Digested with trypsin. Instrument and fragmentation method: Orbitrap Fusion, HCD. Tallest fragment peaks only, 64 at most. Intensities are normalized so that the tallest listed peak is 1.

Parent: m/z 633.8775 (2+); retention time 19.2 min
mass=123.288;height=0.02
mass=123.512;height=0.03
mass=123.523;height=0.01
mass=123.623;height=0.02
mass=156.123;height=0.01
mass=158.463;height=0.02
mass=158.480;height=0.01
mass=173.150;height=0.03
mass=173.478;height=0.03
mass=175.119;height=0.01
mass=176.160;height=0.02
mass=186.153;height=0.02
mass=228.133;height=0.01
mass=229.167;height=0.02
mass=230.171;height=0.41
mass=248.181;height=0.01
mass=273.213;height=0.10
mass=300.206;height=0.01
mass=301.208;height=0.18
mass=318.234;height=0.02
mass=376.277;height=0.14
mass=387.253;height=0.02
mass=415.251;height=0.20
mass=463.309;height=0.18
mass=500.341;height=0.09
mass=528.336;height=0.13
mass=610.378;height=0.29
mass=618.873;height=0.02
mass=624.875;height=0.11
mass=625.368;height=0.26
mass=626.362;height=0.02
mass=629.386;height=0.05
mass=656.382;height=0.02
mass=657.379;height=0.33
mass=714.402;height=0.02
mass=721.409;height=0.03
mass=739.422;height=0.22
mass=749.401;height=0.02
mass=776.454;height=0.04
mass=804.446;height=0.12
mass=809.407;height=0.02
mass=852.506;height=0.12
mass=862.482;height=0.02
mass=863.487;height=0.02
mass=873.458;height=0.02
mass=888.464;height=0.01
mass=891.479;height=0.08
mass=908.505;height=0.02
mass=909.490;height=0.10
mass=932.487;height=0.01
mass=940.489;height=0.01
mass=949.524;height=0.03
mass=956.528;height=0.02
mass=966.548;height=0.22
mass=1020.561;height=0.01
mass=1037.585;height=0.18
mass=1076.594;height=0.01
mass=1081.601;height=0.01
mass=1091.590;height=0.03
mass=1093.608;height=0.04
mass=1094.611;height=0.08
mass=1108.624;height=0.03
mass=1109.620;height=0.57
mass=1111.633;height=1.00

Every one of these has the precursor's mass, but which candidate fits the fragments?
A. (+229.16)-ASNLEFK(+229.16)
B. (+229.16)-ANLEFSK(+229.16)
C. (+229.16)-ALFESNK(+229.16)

B, i.e. (+229.16)-ANLEFSK(+229.16).

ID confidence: firm
Peaks accounted for: 230.171 [tag ion]; 657.379 [b4]; 610.378 [y3]; 625.368 [precursor-NH3++]; 739.422 [y4]; 966.548 [y6]; 415.251 [b2]; 301.208 [b1]; 463.309 [y2]; 376.277 [y1]; 528.336 [b3]; 804.446 [b5]; 852.506 [y5]; 624.875 [precursor-H2O++]; 273.213 [a1]; 500.341 [a3]; 891.479 [b6]; 629.386 [a4]; 776.454 [a5]; 949.524 [y6-NH3]; 721.409 [y4-H2O]; 387.253 [a2]; 863.487 [a6]; 228.133 [NL internal]